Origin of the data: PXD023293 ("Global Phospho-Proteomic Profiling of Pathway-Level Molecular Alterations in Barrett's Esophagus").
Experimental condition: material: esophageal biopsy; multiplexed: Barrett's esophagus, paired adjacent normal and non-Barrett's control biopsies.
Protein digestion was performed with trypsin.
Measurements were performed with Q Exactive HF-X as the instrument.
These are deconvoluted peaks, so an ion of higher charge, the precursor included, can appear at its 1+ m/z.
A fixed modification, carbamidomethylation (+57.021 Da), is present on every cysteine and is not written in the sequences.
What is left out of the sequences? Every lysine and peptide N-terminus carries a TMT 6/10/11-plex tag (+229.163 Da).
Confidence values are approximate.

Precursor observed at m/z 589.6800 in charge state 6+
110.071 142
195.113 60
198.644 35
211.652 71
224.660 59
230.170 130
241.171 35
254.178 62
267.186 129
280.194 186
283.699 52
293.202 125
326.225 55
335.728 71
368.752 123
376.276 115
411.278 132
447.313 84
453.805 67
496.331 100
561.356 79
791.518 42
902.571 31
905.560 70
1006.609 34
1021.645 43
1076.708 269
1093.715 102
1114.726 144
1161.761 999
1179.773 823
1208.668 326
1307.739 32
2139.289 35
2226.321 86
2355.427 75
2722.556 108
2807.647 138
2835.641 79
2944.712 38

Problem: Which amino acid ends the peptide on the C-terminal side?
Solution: Lysine, symbol K.

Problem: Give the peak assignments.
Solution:
immonium H 110.071
cleaved tag 230.170
y1 376.276
y2 447.313
y3 561.356
b3 791.518
b4 905.560
b5 1006.609
b7 1208.668
b8 1307.739
y13 2139.289
y14 2226.321
b17 2722.556
a18 2807.647
b18 2835.641

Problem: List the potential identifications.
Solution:
1. GKFNTSDVSAIEKNKEGLHNAK	firm

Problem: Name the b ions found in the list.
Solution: b3, b4, b5, b7, b8, b17 and b18.

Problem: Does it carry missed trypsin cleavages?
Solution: The enzyme failed to cut after K2, K13 and K15, giving a count of 3.

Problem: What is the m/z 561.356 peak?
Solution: The peak at m/z 561.356 is assigned to y3, which represents the last 3 residues (NAK), charge 1+.